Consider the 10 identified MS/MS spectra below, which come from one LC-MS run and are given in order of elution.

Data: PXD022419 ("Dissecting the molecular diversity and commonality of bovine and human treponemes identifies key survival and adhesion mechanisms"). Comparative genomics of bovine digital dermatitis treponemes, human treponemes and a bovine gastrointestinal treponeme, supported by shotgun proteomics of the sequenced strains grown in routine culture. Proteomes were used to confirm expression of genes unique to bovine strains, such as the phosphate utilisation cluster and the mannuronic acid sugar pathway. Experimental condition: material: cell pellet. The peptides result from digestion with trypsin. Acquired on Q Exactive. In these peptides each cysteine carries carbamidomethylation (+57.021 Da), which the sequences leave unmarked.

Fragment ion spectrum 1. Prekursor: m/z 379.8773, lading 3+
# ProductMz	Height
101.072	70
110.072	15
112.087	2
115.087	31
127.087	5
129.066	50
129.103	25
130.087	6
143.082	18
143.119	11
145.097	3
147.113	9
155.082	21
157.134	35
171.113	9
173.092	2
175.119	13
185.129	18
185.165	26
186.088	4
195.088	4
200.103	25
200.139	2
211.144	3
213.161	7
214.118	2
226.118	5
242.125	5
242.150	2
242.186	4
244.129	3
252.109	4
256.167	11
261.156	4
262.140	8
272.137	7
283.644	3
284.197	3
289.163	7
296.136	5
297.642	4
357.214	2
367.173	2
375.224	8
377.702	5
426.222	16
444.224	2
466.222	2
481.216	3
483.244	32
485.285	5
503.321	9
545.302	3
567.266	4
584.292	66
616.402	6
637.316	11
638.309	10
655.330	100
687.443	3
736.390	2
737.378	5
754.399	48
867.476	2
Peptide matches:
1) GAAAIVATGHNR (confidence 0.99)
Chemical formula: C47H80N18O15 | Share of listed intensity explained: 77% | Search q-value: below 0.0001 | From protein: Uncharacterized protein (HMPREF9195_00522, A0AA87NUL4) | Precursor neutral mass: 1136.610 Da
Explained peaks:
101.072  a2+
110.072  imm(H)
112.087  imm(R-NH3)
129.066  b2+
143.119  int(VA-CO)
145.097  int(AT-CO)
155.082  int(AT-H2O)
157.134  int(AI-CO)
171.113  int(VA)
173.092  int(AT)
175.119  y1+
185.129  int(AI)
185.165  int(IV-CO)
195.088  int(GH)
200.103  b3+
213.161  int(IV)
214.118  int(AAA)
242.125  y4++
252.109  int(HN)
272.137  y2-NH3+
283.644  y5-H2O++
284.197  int(AIV)
289.163  y2+
296.136  int(TGH)
367.173  int(ATGH)
377.702  y7++
426.222  y3+
483.244  y4+
567.266  y5-NH3+
584.292  y5+
637.316  y6-H2O+
638.309  y6-NH3+
655.330  y6+
736.390  y7-H2O+
754.399  y7+
867.476  y8+
Further peaks fit a co-eluting peptide: AALKLDK [z=2] - b2+ 143.082, y1+ 147.113, b3+ 256.167, y2+ 262.140, y3+ 375.224, y4+ 503.321, y5+ 616.402, y6+ 687.443

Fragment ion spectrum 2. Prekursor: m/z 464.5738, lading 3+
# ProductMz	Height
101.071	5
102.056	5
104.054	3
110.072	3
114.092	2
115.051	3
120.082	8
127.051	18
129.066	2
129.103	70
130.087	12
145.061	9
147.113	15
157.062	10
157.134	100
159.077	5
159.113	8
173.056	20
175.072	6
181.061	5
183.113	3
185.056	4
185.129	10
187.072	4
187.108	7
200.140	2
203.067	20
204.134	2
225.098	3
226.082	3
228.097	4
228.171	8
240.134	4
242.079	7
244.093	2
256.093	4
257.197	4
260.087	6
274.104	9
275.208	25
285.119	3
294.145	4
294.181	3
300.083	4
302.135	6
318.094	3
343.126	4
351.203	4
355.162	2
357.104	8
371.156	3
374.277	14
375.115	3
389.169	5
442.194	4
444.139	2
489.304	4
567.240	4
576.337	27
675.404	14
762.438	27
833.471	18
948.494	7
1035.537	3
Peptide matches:
1) AIGDSDASVSDVKK (confidence 0.99)
Chemical formula: C57H98N16O24 | Share of listed intensity explained: 79% | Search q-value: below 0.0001 | From protein: Uncharacterized protein TP-0789 domain-containing protein (HMPREF9195_02082, A0AA87NL71) | Precursor neutral mass: 1390.700 Da
Explained peaks:
129.103  y1-H2O+
130.087  y1-NH3+
145.061  int(GD-CO)
147.113  y1+
157.134  a2+
159.077  int(AS)
159.113  int(SV-CO)
173.056  int(GD)
175.072  int(DS-CO)
185.056  int(DS-H2O)
185.129  b2+
187.072  int(DA)
187.108  int(SV)
203.067  int(DS)
228.171  int(VK)
242.079  int(GDS-H2O)
256.093  int(SDA-H2O)
257.197  y2-H2O+
260.087  int(GDS)
274.104  int(SDA)
275.208  y2+
300.083  int(DSD-H2O)
302.135  int(VSD)
318.094  int(DSD)
374.277  y3+
375.115  int(GDSD)
389.169  int(SVSD)
489.304  y4+
576.337  y5+
675.404  y6+
762.438  y7+
833.471  y8+
948.494  y9+
1035.537  y10+

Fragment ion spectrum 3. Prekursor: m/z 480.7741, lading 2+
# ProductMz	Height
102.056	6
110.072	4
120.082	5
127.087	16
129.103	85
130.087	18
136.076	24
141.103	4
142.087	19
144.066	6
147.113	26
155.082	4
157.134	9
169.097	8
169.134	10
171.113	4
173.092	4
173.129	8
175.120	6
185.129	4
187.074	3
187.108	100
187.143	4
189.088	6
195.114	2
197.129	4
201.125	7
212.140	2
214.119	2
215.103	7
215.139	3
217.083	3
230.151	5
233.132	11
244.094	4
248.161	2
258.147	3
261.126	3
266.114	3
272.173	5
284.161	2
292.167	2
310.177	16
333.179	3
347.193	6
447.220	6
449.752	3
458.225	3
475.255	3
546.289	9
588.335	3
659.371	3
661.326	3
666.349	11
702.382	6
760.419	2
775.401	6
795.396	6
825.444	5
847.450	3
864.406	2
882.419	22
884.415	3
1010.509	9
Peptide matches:
1) LSTIVNADK (confidence 0.90)
Chemical formula: C41H73N11O15 | Share of listed intensity explained: 29% | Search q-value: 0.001 | From protein: ABC transporter ATP-binding protein (HMPREF9195_02167, A0AA87NNT2) | Precursor neutral mass: 959.534 Da
Explained peaks:
129.103  y1-H2O+
130.087  y1-NH3+
147.113  y1+
173.129  a2+
201.125  b2+
284.161  b3-H2O+
333.179  y3+
447.220  y4+
546.289  y5+
659.371  y6+
760.419  y7+
847.450  y8+
Further peaks fit a co-eluting peptide: M[Oxidation]LNLQAEK [z=2] - b2+ 261.126, y3+ 347.193, y4+ 475.255, y5+ 588.335, y6+ 702.382

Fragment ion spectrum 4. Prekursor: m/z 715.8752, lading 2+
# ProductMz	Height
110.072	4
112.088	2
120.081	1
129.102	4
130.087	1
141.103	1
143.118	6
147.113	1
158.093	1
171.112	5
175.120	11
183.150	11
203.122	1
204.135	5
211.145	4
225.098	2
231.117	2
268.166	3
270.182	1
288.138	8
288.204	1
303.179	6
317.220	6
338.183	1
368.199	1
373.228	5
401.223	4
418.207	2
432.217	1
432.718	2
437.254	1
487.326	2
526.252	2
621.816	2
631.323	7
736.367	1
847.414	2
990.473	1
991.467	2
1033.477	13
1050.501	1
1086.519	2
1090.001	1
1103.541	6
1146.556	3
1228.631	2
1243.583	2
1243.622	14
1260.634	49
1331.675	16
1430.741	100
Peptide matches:
1) VAPLGEEFREGAR (confidence 0.99)
Chemical formula: C62H99N19O20 | Share of listed intensity explained: 76% | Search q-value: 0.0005 | From protein: Apolipoprotein A-I (APOA1, P15497) | Precursor neutral mass: 1429.736 Da
Explained peaks:
112.088  imm(R-NH3)
120.081  imm(F)
143.118  a2+
158.093  y1-NH3+
171.112  b2+
175.120  y1+
183.150  int(PL-CO)
211.145  int(PL)
268.166  b3+
303.179  y3+
368.199  y6++
432.217  y4+
432.718  y7++
526.252  int(PLGEE)
621.816  y11-H2O++
847.414  y7-NH3+
1033.477  y9-NH3+
1050.501  y9+
1146.556  y10-NH3+
1243.622  y11-NH3+
1260.634  y11+
1331.675  y12+
1430.741  prec+

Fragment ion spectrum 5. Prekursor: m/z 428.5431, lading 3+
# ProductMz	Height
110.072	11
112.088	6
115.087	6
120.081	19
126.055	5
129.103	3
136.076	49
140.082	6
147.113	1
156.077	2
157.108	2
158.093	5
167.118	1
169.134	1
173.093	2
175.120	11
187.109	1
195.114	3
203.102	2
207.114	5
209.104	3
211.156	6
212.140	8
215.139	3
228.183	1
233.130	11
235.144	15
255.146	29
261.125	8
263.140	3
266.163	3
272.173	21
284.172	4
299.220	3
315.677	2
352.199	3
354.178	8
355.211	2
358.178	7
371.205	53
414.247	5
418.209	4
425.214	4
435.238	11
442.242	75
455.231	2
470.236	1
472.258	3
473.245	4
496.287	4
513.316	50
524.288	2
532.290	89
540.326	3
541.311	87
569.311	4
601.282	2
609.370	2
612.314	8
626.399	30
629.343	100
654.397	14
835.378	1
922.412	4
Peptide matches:
1) VYVSSFMDAHK (confidence 0.90)
Chemical formula: C58H86N14O17S | Share of listed intensity explained: 14% | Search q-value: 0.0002 | From protein: Ribosome-binding factor A (rbfA, A0AA87TFY6) | Precursor neutral mass: 1282.607 Da
Explained peaks:
110.072  imm(H)
120.081  imm(F)
129.103  y1-H2O+
136.076  imm(Y)
147.113  y1+
235.144  a2+
263.140  b2+
266.163  y2-H2O+
284.172  y2+
355.211  y3+
470.236  y4+
601.282  y5+
835.378  y7+
922.412  y8+

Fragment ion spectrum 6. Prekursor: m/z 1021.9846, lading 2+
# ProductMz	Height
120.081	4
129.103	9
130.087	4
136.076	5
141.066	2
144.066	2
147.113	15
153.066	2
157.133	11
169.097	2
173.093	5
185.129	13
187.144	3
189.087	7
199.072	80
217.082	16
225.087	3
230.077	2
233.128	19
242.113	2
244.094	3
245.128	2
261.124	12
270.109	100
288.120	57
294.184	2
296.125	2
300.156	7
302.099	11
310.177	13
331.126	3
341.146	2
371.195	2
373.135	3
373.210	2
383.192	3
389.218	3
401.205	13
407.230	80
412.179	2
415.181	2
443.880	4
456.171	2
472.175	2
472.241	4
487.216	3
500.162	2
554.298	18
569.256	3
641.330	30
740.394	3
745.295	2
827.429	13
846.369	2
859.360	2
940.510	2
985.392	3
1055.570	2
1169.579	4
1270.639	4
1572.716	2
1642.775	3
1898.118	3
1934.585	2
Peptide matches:
1) DTALADDATDNLSVSFPYK (confidence 0.99)
Chemical formula: C89H135N21O34 | Share of listed intensity explained: 91% | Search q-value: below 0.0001 | From protein: Uncharacterized protein (HMPREF9195_00406, A0AA87NSL6) | Precursor neutral mass: 2041.955 Da
Explained peaks:
120.081  imm(F)
129.103  y1-H2O+
130.087  y1-NH3+
136.076  imm(Y)
147.113  y1+
157.133  int(AL-CO)
173.093  int(TA)
185.129  int(AL)
189.087  a2+
199.072  b2-H2O+
217.082  b2+
230.077  int(DN)
233.128  int(PY-CO)
245.128  int(FP)
261.124  int(PY)
270.109  b3-H2O+
288.120  b3+
300.156  int(LAD)
302.099  int(ADD)
310.177  y2+
331.126  int(TDN)
371.195  int(ALAD)
373.135  int(ADDA)
373.210  a4+
383.192  b4-H2O+
389.218  y3-H2O+
401.205  b4+
407.230  y3+
415.181  int(LADD)
472.241  b5+
554.298  y4+
569.256  b6-H2O+
641.330  y5+
740.394  y6+
827.429  y7+
940.510  y8+
1169.579  y10+
1270.639  y11+
1642.775  y15+

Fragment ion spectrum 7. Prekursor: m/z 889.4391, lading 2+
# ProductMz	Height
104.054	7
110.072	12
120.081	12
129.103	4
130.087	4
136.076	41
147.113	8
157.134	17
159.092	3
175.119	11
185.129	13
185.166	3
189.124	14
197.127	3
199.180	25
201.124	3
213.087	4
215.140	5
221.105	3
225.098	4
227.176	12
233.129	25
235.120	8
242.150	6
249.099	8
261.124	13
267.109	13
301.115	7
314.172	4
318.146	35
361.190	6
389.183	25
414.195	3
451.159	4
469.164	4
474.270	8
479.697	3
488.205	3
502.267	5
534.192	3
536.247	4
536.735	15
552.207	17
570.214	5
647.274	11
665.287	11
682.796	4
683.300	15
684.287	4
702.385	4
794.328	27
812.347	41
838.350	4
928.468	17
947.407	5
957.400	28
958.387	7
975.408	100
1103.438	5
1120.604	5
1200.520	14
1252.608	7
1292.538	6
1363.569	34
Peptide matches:
1) EHSDTIEYPYGAILIG (confidence 0.99)
Chemical formula: C81H120N18O27 | Share of listed intensity explained: 76% | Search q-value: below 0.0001 | From protein: TrkH family potassium uptake protein (HMPREF9195_02005, A0AA87NNK0) | Precursor neutral mass: 1776.864 Da
Explained peaks:
110.072  imm(H)
136.076  imm(Y)
157.134  int(AI-CO)
185.129  int(AI)
189.124  y2+
197.127  int(TI-H2O)
199.180  int(IL-CO)
215.140  int(TI)
225.098  int(HS)
227.176  int(IL)
233.129  int(YP-CO)
242.150  int(GAI)
249.099  b2-H2O+
261.124  int(YP)
267.109  b2+
318.146  int(PYG)
389.183  int(PYGA)
451.159  b4-H2O+
469.164  b4+
488.205  b8++
502.267  int(PYGAI)
536.735  b9++
552.207  b5-H2O+
570.214  b5+
665.287  b6-H2O+
683.300  b6+
794.328  b7-H2O+
812.347  b7+
947.407  a8+
957.400  b8-H2O+
975.408  b8+
1292.538  b11+
1363.569  b12+

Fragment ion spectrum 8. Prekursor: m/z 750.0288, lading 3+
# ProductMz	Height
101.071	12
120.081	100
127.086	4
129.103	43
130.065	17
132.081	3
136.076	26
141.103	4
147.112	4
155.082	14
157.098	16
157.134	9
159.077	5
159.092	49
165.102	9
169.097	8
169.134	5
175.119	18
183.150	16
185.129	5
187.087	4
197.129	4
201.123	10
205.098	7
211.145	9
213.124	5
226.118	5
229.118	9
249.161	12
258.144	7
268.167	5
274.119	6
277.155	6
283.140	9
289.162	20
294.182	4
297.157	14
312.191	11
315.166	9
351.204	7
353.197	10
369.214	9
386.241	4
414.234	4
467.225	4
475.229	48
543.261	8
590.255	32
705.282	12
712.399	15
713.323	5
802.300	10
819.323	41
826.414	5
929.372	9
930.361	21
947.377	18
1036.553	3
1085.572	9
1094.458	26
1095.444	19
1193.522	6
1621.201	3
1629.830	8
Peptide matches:
1) GVTGVGPLTSWVFQNDDGENR (confidence 0.99)
Chemical formula: C97H146N28O34 | Share of listed intensity explained: 71% | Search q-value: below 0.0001 | From protein: Uncharacterized protein (HMPREF9195_00579, A0AA87NTL1) | Precursor neutral mass: 2247.065 Da
Explained peaks:
101.071  imm(Q)
120.081  imm(F)
127.086  int(GP-CO)
129.103  a2+
155.082  int(GP)
157.098  b2+
159.077  int(TG)
159.092  imm(W)
175.119  y1+
183.150  int(PL-CO)
201.123  int(VT)
211.145  int(PL)
258.144  b3+
268.167  int(GPL)
274.119  int(SW)
289.162  y2+
294.182  int(PLT-H2O)
297.157  b4-H2O+
312.191  int(PLT)
315.166  b4+
369.214  int(GPLT)
386.241  a5+
414.234  b5+
475.229  y4+
590.255  y5+
705.282  y6+
802.300  y7-NH3+
819.323  y7+
929.372  y8-H2O+
930.361  y8-NH3+
947.377  y8+
1094.458  y9+
1193.522  y10+

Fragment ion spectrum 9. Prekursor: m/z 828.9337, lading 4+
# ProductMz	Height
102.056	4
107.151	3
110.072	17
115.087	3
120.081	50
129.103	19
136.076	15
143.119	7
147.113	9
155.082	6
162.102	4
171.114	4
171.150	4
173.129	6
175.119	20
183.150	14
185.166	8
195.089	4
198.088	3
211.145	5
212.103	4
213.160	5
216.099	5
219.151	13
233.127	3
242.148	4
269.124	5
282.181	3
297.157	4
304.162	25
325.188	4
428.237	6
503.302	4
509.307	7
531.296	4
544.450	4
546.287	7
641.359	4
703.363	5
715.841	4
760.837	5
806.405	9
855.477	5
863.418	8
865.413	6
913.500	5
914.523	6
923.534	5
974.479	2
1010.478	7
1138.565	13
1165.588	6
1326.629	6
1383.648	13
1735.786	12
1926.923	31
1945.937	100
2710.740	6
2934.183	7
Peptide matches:
1) VFGLNPGIGLAAGSIPLTGGHGTSGAFGPYLEER (confidence 0.90)
Chemical formula: C150H230N40O45 | Share of listed intensity explained: 70% | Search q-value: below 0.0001 | From protein: Sodium/glutamate symporter (HMPREF9195_01427, A0AA87NRC1) | Precursor neutral mass: 3311.706 Da
Explained peaks:
102.056  imm(E)
110.072  imm(H)
120.081  imm(F)
136.076  imm(Y)
143.119  int(GL-CO)
155.082  int(PG)
171.114  int(GL)
175.119  y1+
183.150  int(IP-CO)
195.089  int(GH)
198.088  int(AGS-H2O)
211.145  int(IP)
212.103  int(NP)
216.099  int(AGS)
219.151  a2+
242.148  int(GLA)
269.124  int(NPG)
304.162  b3+
325.188  int(LNP)
509.307  int(PGIGLA)
531.296  b5+
546.287  y4+
806.405  y6+
855.477  b9+
863.418  y7+
1010.478  y8+
1138.565  y10+
1326.629  y12+
1383.648  y13+
1735.786  y17+
1945.937  y19+

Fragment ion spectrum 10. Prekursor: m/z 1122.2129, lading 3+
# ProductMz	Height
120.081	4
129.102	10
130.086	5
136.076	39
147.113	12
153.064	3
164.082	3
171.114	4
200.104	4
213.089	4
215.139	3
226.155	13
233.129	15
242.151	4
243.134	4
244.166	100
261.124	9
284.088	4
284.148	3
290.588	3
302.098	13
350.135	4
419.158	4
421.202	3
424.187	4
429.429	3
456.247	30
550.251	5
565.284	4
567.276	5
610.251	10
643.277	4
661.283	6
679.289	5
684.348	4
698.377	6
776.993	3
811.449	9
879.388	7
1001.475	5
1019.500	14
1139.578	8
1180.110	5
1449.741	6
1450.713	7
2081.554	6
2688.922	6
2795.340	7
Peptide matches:
1) EGDYITLQVPYYGESTVYFGAAELIEPDPK (confidence 0.90)
Chemical formula: C156H226N32O51 | Share of listed intensity explained: 82% | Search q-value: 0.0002 | From protein: Pyruvate, phosphate dikinase (HMPREF9195_01616, A0AA87NSD1) | Precursor neutral mass: 3363.617 Da
Explained peaks:
120.081  imm(F)
129.102  y1-H2O+
130.086  y1-NH3+
136.076  imm(Y)
147.113  y1+
200.104  int(GAA)
213.089  int(PD)
215.139  int(IT)
226.155  y2-H2O+
233.129  int(PY-CO)
242.151  int(LQ)
243.134  int(EL)
244.166  y2+
261.124  int(PY)
284.088  b3-H2O+
302.098  b3+
350.135  int(YGE)
424.187  int(PYY)
456.247  y4+
567.276  y5-H2O+
610.251  int(PYYGE)
661.283  b6-H2O+
679.289  b6+
698.377  y6+
811.449  y7+
1001.475  b9-H2O+
1019.500  b9+
1139.578  y11+
1449.741  y13+
1450.713  y26++